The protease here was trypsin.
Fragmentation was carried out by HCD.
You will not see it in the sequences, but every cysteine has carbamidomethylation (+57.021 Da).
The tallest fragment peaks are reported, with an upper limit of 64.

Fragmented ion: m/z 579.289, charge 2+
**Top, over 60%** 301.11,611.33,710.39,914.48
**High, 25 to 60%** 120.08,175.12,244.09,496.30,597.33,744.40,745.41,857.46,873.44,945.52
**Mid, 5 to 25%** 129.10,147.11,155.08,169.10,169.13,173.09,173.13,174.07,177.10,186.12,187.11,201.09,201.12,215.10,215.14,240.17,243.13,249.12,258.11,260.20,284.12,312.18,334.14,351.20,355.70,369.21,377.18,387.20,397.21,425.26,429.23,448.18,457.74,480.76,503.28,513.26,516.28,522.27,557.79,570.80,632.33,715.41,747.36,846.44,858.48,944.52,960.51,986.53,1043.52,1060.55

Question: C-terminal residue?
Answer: Arginine (R)

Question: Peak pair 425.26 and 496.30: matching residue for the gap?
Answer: With a residue mass of 71.04, alanine (A) matches the gap of 71.04.

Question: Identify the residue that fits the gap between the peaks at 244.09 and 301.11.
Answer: The gap comes to 57.02. The residue that fits is glycine (G), residue mass 57.02.

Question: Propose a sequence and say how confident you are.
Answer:
#1 (carb)-AEGFVDALHR, 99%

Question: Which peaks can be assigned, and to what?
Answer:
| m/z | ion |
|---|---|
| 175.12 | y1 |
| 312.18 | y2 |
| 425.26 | y3 |
| 496.30 | y4 |
| 611.33 | y5 |
| 710.39 | y6 |
| 355.70 | y6 2+ |
| 857.46 | y7 |
| 429.23 | y7 2+ |
| 914.48 | y8 |
| 457.74 | y8 2+ |
| 1043.52 | y9 |
| 522.27 | y9 2+ |
| 244.09 | b2 |
| 301.11 | b3 |
| 513.26 | y9-H2O 2+ |
| 187.11 | int(VD-CO) |
| 215.10 | int(VD) |
| 334.14 | int(EGF) |
| 120.08 | immonium F |

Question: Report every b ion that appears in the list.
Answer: b2 and b3.

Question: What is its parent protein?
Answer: Far upstream element-binding protein 3 (FUBP3, Q96I24), residues 16 to 25.

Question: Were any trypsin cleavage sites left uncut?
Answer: It has none.